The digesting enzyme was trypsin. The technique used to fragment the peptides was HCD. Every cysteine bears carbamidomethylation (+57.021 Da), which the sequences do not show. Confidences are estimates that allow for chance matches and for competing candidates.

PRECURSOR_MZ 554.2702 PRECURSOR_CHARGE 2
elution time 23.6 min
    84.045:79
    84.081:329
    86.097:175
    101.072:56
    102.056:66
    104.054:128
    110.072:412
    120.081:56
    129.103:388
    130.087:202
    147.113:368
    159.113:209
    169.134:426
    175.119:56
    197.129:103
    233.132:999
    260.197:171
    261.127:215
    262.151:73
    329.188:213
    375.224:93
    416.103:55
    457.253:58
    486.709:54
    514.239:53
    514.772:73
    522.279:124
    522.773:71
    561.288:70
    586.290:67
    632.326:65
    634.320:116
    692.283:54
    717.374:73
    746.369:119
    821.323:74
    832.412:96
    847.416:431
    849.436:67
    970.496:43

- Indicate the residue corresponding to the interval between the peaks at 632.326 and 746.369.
  For a gap of 114.043, the match is asparagine (N), with residue mass 114.043.

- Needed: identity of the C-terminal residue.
  K (lysine).

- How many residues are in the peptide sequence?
  It contains 9 residues.

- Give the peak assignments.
  147.11  y1
260.20  y2
375.22  y3
632.33  y5
746.37  y6
847.42  y7
261.13  b2
129.10  y1-H2O
130.09  y1-NH3
197.13  b2-CH4SO
233.13  a2
84.05  immonium E-H2O
84.08  immonium K-NH3
86.10  immonium L/I
101.07  immonium Q
102.06  immonium E
104.05  immonium M

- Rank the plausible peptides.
  M[Oxidation]ITNEQDLK, probability 99%

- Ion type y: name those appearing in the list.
  y1, y2, y3, y5, y6 and y7.

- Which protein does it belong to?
  Transcription termination factor 1, mitochondrial (MTERF1, Q99551), residues 100 to 108.

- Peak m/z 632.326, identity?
  m/z 632.326 = y5; the last 5 residues (EQDLK), charge 1+.